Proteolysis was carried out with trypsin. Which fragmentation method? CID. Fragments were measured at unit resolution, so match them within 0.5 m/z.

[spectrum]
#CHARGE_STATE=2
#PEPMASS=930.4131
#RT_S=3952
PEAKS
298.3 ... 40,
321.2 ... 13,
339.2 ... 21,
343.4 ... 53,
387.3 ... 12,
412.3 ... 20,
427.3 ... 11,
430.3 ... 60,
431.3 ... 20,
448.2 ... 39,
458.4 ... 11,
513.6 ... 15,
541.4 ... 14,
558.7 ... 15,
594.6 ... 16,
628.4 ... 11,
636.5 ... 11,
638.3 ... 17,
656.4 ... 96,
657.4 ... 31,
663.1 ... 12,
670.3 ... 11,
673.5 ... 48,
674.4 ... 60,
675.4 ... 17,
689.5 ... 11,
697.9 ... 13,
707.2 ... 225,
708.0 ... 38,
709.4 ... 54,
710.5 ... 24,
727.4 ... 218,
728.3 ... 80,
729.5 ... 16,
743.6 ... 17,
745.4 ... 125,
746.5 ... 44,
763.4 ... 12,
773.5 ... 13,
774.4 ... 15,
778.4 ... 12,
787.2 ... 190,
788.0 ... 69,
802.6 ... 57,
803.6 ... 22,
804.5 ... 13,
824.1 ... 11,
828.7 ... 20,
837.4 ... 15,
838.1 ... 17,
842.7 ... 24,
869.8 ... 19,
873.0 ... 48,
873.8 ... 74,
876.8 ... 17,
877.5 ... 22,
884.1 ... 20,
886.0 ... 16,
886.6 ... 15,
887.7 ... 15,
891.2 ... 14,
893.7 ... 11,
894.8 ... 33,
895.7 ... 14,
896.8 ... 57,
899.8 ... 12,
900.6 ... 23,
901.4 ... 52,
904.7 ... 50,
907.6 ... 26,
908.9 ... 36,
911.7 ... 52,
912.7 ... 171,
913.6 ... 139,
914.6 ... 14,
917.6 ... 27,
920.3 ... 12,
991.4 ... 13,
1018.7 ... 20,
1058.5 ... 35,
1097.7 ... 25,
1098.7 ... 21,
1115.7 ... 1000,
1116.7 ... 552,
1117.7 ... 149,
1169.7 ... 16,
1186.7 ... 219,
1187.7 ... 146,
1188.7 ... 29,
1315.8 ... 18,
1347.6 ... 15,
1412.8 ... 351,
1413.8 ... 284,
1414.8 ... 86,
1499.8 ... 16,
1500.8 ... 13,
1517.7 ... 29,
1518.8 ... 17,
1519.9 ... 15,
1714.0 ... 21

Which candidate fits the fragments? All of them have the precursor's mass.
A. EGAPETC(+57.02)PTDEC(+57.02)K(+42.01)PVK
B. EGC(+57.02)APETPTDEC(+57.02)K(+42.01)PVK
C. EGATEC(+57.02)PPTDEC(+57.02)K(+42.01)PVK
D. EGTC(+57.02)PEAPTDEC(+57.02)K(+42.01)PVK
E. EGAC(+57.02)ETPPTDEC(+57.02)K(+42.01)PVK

Chosen: D (EGTC(+57.02)PEAPTDEC(+57.02)K(+42.01)PVK). Tally of matched b and y ions: 17 for A, 16 for B, 16 for C, 22 for D and 17 for E.

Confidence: 0.90
Annotated peaks: y3 343.4; y5 673.5; y6 802.6; y7 917.6; y8 1018.7; y9 1115.7; y10 1186.7; y12 1412.8; y12^2 707.2; y13^2 787.2; b4 448.2; b6 674.4; b7 745.4; b10 1058.5; b13 1517.7; y7-NH3 900.6; y9-H2O 1097.7; b4-H2O 430.3; b6-H2O 656.4; b7-H2O 727.4; b6-H2O M+1 657.4; b6 M+1 675.4; b7-H2O M+1 728.3; b7 M+1 746.5; y6 M+1 803.6; y9 M+1 1116.7; y10 M+1 1187.7; y12 M+1 1413.8; b13 M+1 1518.8